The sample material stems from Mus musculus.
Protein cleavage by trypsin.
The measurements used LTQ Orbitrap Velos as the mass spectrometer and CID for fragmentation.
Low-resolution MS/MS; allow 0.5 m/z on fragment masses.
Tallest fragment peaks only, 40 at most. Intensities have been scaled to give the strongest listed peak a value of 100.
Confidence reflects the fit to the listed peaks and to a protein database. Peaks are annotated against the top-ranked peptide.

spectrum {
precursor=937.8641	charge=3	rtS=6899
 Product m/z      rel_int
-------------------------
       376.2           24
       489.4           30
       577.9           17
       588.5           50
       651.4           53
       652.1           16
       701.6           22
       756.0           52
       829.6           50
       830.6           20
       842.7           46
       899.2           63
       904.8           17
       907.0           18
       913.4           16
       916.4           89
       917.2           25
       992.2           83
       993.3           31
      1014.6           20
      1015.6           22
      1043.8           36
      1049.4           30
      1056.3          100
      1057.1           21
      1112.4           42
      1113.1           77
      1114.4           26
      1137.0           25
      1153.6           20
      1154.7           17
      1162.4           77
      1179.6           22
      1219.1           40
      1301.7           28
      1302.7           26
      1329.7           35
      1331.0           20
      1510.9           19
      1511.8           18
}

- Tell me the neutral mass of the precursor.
  (m/z − 1.00728) × 3 = 2810.570 Da.

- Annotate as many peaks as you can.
  y1: 376.2
y2: 489.4
y3: 588.5
y4: 701.6
y5: 829.6
y7: 1015.6
y11: 1510.9
y11(2+): 756.0
b6(2+): 577.9
b7: 1301.7
b7(2+): 651.4
b10(2+): 842.7
b11(2+): 899.2
b13(2+): 992.2
b14(2+): 1056.3
b16(2+): 1162.4
b17(2+): 1219.1
y5 M+1: 830.6
b7 M+1: 1302.7
y11 M+1: 1511.8

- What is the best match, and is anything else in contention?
    [+229.1629]-K[+229.1629]FMMGTFPGC[+125.0477]LADQIVLK[+229.1629], confident, 99%

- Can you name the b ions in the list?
  b6, b7, b10, b11, b13, b14, b16 and b17.

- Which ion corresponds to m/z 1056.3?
  The signal at m/z 1056.3 is annotated b14(2+): the first 14 residues (KFMMGTFPGCLADQ), charge 2+.

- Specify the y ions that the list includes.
  y1, y2, y3, y4, y5, y7 and y11.